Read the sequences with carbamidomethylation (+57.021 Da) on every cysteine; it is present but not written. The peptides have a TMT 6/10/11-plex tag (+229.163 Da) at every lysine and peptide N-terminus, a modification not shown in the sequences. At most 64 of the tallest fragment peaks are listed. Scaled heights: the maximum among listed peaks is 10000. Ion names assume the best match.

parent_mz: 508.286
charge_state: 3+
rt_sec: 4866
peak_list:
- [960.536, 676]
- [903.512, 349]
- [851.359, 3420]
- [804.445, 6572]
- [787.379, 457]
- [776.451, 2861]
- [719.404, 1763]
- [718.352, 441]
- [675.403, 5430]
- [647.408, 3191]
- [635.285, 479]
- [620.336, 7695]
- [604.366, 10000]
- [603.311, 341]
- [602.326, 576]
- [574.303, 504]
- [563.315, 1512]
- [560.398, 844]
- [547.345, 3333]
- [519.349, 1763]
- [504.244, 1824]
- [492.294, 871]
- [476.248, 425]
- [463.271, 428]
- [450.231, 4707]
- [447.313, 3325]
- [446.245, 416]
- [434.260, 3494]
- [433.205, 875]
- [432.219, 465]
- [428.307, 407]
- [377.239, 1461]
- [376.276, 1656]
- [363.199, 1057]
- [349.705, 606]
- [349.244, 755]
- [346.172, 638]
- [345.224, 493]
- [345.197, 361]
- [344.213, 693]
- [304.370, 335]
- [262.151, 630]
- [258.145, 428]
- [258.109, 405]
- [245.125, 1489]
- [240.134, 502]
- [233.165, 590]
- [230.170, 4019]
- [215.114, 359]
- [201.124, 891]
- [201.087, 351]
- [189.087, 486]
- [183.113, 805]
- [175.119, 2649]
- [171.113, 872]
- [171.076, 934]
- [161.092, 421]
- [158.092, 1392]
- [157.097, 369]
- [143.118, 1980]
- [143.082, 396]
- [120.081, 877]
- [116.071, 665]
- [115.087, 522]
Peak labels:
175.119	y1
262.151	y2
363.199	y3
450.231	y4
563.315	y5
620.336	y6
719.404	y7
377.239	b1
434.260	b2
547.345	b3
604.366	b4
675.403	b5
804.445	b6
903.512	b7
960.536	b8
158.092	y1-NH3
245.125	y2-NH3
346.172	y3-NH3
432.219	y4-H2O
433.205	y4-NH3
602.326	y6-H2O
603.311	y6-NH3
349.244	a1
519.349	a3
647.408	a5
776.451	a6
143.118	int(GL-CO)
157.097	int(VG)
161.092	int(ST-CO)
171.076	int(ST-H2O)
171.113	int(GL)
183.113	int(IS-H2O)
189.087	int(ST)
201.087	int(AE)
201.124	int(IS)
240.134	int(GIS-H2O)
258.109	int(GAE)
258.145	int(GIS)
120.081	immonium F
230.170	cleaved tag
Assignment: FGLGAEVGISTSR
Match confidence: high, 99%
Modified residues: only the fixed ones; Elemental formula: C64[13C]4H112N17[15N]O21; Theoretical neutral mass: 1521.8354 Da; Bonds covered: 12 of 12; Protein match: Delta-1-pyrroline-5-carboxylate synthase (ALDH18A1, P54886); Observed mass: 1521.836 Da

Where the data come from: This sample is of Homo sapiens origin. Experimental condition: run type: fraction series; material: cells; fraction: 6. enzyme=trypsin. Mass spectrometer: Q Exactive HF. Fragmentation method: HCD.